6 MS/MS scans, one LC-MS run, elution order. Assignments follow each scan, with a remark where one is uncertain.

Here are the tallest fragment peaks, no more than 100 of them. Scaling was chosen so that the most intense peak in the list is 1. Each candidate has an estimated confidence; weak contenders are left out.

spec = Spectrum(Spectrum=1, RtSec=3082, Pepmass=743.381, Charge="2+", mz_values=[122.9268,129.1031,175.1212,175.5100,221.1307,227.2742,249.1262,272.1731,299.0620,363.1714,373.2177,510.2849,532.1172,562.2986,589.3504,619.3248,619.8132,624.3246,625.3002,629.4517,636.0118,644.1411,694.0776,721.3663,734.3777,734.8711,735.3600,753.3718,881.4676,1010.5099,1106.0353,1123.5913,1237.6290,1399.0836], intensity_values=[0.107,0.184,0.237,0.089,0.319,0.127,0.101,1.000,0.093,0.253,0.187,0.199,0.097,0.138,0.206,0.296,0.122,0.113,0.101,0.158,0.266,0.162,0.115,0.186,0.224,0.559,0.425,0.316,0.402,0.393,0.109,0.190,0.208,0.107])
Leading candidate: TFNLEKQ[+0.9840]NHTPR [70%]; alternatively TFNLEKQN[+0.9840]HTPR [25%]
The peaks do not settle the modification site.
Explained peaks, taking the likeliest candidate: y1 175.1212, y2 272.1731, y3 373.2177, y4 510.2849, y5 624.3246, y6 753.3718, y7 881.4676, y8 1010.5099, y9 1123.5913, y9^2 562.2986, y10 1237.6290, y10^2 619.3248, b2 249.1262, b3 363.1714, y6-H2O 735.3600, a2 221.1307, precursor-H2O^2 734.3777, precursor-NH3^2 734.8711

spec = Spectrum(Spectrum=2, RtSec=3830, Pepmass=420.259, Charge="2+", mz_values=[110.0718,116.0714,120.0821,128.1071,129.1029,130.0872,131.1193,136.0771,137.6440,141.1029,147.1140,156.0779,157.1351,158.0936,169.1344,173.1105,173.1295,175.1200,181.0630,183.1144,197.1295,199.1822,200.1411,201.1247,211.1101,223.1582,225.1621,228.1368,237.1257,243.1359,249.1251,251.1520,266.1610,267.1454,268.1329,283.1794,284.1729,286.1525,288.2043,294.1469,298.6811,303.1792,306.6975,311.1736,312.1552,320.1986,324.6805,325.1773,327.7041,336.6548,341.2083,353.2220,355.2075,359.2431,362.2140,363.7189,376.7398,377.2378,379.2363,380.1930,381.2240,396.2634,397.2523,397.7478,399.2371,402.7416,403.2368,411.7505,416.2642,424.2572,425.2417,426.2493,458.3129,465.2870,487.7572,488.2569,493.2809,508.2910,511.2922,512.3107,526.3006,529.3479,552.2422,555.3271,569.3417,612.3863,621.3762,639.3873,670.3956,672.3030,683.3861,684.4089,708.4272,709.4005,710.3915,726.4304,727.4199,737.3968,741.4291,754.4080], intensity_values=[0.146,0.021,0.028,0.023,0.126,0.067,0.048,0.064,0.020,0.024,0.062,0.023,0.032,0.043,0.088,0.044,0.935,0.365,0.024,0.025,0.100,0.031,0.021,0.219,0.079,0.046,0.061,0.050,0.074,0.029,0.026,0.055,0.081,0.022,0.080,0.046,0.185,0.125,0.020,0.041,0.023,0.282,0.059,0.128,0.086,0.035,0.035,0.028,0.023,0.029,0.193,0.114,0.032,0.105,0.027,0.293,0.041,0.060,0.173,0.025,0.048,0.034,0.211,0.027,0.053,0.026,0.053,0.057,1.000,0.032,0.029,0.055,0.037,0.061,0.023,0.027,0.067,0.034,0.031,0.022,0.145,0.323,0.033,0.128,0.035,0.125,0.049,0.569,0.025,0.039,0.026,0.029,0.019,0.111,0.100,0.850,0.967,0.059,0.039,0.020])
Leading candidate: LNT[-18.0106]LLQR [90%]
Mods: dehydration on T3
Intensity explained: 38%
Explained peaks: y1 175.1200, y2 303.1792, y3 416.2642, y4 529.3479, y5 612.3863, y5^2 306.6975, y6 726.4304, y6^2 363.7189, b2 228.1368, b3 311.1736, b4 424.2572, y1-NH3 158.0936, y2-NH3 286.1525, y3-NH3 399.2371, y6-NH3 709.4005, y6-NH3^2 355.2075, b2-NH3 211.1101, b3-NH3 294.1469, a2 200.1411, a3 283.1794, a4 396.2634, precursor-NH3^2 411.7505

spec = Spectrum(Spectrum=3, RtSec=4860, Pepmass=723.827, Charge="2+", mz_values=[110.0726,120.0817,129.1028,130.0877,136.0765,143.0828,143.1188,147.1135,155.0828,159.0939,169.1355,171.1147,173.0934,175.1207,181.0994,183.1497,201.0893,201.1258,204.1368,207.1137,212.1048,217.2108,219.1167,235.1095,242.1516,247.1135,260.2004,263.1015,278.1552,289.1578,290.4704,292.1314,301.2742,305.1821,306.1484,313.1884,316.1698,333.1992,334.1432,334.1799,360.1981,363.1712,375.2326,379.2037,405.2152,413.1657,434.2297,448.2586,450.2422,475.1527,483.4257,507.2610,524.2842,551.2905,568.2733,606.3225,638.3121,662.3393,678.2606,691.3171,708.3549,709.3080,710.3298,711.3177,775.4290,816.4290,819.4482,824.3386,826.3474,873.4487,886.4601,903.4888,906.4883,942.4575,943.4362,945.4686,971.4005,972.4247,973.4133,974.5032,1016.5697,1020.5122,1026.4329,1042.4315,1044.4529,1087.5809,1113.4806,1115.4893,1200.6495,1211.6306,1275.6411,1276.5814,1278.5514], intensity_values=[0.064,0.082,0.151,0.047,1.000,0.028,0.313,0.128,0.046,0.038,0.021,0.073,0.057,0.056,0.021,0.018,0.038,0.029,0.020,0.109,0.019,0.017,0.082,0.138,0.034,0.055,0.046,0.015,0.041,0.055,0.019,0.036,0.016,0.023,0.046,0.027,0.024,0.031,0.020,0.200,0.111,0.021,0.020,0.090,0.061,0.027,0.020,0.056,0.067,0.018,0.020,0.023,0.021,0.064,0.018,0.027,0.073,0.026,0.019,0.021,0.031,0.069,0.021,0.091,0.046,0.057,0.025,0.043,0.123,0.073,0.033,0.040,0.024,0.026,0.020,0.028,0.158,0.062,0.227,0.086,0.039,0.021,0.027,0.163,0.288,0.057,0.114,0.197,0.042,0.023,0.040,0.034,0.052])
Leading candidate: GLYAAFDC[+57.0215]T[-18.0106]ATM[+15.9949]K [40%]; alternatively GLYAAFDC[+57.0215]TAT[-18.0106]M[+15.9949]K [40%]; alternatively GLYAAFD[-18.0106]C[+57.0215]TATM[+15.9949]K [5%]
The peaks do not settle the modification site.
Explained peaks, taking the likeliest candidate: y1 147.1135, y6 709.3080, y7 824.3386, y8 971.4005, y9 1042.4315, y10 1113.4806, b2 171.1147, b3 334.1799, b4 405.2152, y1-H2O 129.1028, y1-NH3 130.0877, b3-H2O 316.1698, a2 143.1188, internal-YAA 306.1484, internal-AFD 334.1432, imm. F 120.0817, imm. Y 136.0765

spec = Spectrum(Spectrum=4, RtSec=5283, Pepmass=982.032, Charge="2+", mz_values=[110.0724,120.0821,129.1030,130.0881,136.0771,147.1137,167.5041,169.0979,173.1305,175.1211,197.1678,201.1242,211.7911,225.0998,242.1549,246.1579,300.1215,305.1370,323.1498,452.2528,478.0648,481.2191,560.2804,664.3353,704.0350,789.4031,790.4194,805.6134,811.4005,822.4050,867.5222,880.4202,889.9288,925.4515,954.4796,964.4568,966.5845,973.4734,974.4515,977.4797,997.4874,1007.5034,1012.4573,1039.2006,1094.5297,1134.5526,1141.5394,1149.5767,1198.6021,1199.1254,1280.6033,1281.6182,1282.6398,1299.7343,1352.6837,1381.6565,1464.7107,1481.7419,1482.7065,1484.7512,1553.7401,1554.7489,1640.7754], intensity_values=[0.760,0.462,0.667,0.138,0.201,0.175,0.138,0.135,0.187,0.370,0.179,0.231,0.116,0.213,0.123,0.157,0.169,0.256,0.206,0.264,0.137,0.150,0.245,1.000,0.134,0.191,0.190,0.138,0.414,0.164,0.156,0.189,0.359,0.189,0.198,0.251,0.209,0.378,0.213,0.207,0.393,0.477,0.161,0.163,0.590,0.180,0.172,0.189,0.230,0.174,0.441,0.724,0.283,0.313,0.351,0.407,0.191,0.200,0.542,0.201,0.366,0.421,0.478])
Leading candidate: KIIQQAGQVWFPDSAFK [90%]
Mods: none
Intensity explained: 30%
Explained peaks: y1 147.1137, y4 452.2528, y6 664.3353, y7 811.4005, y8 997.4874, y11 1281.6182, y12 1352.6837, b8 867.5222, b9 966.5845, b11 1299.7343, y1-H2O 129.1030, y1-NH3 130.0881, internal-PDS 300.1215, imm. F 120.0821

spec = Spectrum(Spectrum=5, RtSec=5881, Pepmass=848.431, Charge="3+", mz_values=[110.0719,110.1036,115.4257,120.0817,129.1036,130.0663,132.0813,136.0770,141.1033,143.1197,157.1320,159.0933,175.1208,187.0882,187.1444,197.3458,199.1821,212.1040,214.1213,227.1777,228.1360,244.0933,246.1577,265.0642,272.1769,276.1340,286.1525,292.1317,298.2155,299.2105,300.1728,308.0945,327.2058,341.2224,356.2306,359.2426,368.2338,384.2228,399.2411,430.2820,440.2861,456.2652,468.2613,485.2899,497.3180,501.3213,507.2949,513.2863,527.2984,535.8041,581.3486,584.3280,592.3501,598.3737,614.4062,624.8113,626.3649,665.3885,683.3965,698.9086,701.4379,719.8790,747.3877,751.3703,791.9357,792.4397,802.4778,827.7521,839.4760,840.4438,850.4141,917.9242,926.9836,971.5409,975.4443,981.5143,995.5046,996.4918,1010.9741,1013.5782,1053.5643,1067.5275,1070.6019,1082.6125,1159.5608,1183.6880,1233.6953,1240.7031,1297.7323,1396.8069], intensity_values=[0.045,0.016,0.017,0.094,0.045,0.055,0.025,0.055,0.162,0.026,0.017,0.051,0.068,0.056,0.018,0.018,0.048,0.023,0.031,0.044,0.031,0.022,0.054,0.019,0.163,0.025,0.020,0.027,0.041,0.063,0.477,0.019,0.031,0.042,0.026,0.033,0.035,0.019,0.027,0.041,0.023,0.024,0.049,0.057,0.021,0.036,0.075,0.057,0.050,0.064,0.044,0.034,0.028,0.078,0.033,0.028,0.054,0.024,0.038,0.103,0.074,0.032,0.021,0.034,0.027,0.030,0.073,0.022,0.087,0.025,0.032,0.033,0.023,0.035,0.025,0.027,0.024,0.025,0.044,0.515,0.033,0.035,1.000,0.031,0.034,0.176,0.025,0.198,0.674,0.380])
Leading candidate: no reliable match

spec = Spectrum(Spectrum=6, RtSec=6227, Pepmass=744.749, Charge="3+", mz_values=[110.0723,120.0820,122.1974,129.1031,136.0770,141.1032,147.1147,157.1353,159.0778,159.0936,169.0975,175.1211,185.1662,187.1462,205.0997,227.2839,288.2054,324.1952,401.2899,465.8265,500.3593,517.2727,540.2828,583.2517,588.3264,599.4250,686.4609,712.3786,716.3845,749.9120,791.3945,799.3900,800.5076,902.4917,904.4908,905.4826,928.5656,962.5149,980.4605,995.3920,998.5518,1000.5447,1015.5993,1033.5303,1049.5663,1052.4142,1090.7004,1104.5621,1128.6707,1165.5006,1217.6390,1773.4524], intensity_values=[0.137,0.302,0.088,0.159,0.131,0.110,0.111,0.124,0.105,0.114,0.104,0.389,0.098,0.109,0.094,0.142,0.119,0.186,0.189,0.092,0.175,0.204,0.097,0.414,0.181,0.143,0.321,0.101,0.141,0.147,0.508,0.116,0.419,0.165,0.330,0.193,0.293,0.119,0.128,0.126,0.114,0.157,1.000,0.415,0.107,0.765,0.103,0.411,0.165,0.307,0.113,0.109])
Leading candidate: KFESE[+57.0215]ILEAISQNSVVIIR [30%]; alternatively KFE[+57.0215]SEILEAISQNSVVIIR [30%]
The peaks do not settle the modification site.
Explained peaks, taking the likeliest candidate: y1 175.1211, y2 288.2054, y3 401.2899, y4 500.3593, y5 599.4250, y6 686.4609, y7 800.5076, y8 928.5656, y9 1015.5993, y10 1128.6707, b6 791.3945, b7 904.4908, b8 1033.5303, b8^2 517.2727, b9 1104.5621, b10 1217.6390, y9-NH3 998.5518, imm. F 120.0820

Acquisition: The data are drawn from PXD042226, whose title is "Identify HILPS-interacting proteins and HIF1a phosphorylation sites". Species sampled: Homo sapiens. The study investigates how the hypoxia-induced long non-coding RNA HILPS promotes cell survival under hypoxia. Proteins bound to biotinylated sense HILPS RNA were compared with an antisense RNA control by pull-down and mass spectrometry. In a separate experiment, in vitro kinase reactions of recombinant GST-HIF1a with active PLK1 (T210D) or kinase-dead PLK1 (K82R) were analysed to map HIF1a phosphorylation sites. Sample conditions: material: RNA pull-down eluate; treatment: bait: biotinylated sense HILPS RNA. Proteolytic enzyme: trypsin. Fragmentation: HCD; instrument: Q Exactive.